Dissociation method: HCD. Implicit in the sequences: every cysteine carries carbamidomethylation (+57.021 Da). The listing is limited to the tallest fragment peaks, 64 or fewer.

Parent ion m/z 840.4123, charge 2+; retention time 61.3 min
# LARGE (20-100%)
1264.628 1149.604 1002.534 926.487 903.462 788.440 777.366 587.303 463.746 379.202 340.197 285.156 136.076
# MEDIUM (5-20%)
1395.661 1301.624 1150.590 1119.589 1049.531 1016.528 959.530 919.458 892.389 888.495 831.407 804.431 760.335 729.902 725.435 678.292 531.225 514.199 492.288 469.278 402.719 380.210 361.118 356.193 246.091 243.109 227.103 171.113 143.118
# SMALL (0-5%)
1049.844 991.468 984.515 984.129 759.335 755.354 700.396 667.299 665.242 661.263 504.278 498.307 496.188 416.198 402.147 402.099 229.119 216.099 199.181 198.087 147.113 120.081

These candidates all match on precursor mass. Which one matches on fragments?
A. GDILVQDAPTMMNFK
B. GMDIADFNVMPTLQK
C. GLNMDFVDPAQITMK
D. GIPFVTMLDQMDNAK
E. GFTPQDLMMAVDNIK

C
Count of matched b and y ions: 1 for A, 1 for B, 18 for C, 3 for D and 1 for E.

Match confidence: 0.99
Peaks accounted for: 147.113 is y1; 379.202 is y3; 492.288 is y4; 788.440 is y7; 903.462 is y8; 1002.534 is y9; 1149.604 is y10; 1264.628 is y11; 1395.661 is y12; 755.354 is y13(2+); 171.113 is b2; 285.156 is b3; 416.198 is b4; 531.225 is b5; 678.292 is b6; 777.366 is b7; 892.389 is b8; 1301.624 is b12; 984.515 is y9-H2O; 514.199 is b5-NH3; 661.263 is b6-NH3; 760.335 is b7-NH3; 143.118 is a2; 831.407 is prec-H2O(2+); 246.091 is int NM; 361.118 is int NMD; 120.081 is imm. F